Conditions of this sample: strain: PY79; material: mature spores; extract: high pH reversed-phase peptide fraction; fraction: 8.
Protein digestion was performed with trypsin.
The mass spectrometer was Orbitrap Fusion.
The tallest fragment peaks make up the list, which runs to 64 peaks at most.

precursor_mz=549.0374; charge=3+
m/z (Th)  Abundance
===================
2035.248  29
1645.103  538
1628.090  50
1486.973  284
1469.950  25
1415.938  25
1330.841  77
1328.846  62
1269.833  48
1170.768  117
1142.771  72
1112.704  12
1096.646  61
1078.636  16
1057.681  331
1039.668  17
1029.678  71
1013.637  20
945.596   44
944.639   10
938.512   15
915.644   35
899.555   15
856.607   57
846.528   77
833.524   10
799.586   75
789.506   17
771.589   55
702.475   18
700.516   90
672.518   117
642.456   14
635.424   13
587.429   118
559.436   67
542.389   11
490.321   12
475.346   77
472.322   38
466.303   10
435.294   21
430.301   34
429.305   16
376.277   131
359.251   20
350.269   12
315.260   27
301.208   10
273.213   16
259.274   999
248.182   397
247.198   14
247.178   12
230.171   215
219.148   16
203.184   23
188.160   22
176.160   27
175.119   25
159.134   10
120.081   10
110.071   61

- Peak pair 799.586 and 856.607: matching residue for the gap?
  The spacing of 57.021 matches glycine (G), whose residue mass is 57.021.

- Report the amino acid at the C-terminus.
  K = lysine.

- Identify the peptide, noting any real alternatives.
  [TMT6plex]-K[TMT6plex]IVGSNLVK[TMT6plex]
Assignment confidence: firm

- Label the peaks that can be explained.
  376.277 → y1
475.346 → y2
702.475 → y4
789.506 → y5
846.528 → y6
945.596 → y7
587.429 → b1
700.516 → b2
799.586 → b3
856.607 → b4
472.322 → b5++
1057.681 → b6
1170.768 → b7
1269.833 → b8
635.424 → b8++
359.251 → y1-NH3
1039.668 → b6-H2O
559.436 → a1
672.518 → a2
771.589 → a3
1142.771 → a7
1645.103 → prec
230.171 → tag ion

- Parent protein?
  Arginine biosynthesis bifunctional protein ArgJ (argJ, P36843), residues 304 to 312.

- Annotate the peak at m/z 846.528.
  The peak at m/z 846.528 comes from y6, that is, the last 6 residues (GSNLVK), charge 1+.

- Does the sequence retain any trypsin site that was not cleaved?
  Cleavage did not occur after K1; the total is 1.

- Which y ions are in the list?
  y1, y2, y4, y5, y6 and y7.